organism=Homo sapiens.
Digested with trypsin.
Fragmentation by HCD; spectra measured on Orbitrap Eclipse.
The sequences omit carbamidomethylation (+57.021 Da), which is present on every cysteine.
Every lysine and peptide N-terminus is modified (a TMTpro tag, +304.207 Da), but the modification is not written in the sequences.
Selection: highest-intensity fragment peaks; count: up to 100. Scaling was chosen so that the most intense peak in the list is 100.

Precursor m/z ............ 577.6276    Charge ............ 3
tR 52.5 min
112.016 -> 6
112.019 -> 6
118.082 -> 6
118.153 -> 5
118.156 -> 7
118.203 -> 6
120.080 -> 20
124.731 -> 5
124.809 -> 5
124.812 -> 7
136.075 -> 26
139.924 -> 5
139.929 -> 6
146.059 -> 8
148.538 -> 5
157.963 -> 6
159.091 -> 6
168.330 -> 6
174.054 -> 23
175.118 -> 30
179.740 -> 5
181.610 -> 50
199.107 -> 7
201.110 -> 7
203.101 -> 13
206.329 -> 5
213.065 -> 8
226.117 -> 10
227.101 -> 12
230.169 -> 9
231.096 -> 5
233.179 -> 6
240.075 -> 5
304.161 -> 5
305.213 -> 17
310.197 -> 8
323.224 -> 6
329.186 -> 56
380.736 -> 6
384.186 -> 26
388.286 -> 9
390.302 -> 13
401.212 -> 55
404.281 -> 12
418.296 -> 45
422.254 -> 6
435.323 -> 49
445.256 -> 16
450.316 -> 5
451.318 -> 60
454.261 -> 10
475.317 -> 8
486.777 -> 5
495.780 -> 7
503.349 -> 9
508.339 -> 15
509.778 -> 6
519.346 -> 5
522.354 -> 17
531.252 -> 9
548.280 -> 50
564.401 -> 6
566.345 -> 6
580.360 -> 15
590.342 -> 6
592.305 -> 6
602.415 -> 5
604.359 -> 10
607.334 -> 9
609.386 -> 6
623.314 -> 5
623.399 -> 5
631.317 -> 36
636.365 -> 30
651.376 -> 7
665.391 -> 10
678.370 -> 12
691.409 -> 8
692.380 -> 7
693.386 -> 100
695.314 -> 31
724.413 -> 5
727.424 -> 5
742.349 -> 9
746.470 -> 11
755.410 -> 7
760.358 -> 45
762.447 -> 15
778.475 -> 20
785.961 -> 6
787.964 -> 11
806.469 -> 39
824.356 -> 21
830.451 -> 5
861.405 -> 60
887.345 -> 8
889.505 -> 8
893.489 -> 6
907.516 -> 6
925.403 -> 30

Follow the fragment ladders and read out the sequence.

In neutral form, the 3+ precursor at m/z 577.6276 has a mass of 1729.861 Da.

y ladder as read from the C-terminus, with water plus a proton (19.018) as the base:
y1 175.118: +156.100 = R
y2 304.161: +129.043 = E
y3 401.212: +97.051 = P
y4 548.280: +147.068 = F
y5 695.314: +147.034 = M(+15.99)
y6 824.356: +129.042 = E
y7 925.403: +101.047 = T
From the final y ion to the whole peptide (MH+): 805.47 = a gap, left open

Series: b; read from: N-terminus; start: a proton (1.007):
b1 418.296: +417.289 = L/I with the terminal +304.21
b 636.365: +218.069 = a gap that fits A + M(+15.99), or M + S (order open)
b 693.386: +57.021 = G
b 806.469: +113.083 = L/I
b 907.516: +101.047 = T

Partial sequence: L[218.069 Da]GLTEM[Oxidation]FPER. Mass does not tell L from I, so L stands for either.

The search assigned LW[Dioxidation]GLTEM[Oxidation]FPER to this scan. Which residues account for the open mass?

218.069 = W[Dioxidation] (calculated 218.069)
Peptide mass: 1729.867 Da (calculated).

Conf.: 90%
Annotated peaks:
120.080	immonium F
159.091	immonium W
175.118	y1
201.110	y3^2
304.161	y2
305.213	tag ion
384.186	y3-NH3
390.302	a1
401.212	y3
418.296	b1
531.252	y4-NH3
548.280	y4
631.317	y5-CH4SO
636.365	b2
665.391	a3
693.386	b3
695.314	y5
760.358	y6-CH4SO
778.475	a4
806.469	b4
824.356	y6
861.405	y7-CH4SO
889.505	b5-H2O
907.516	b5
925.403	y7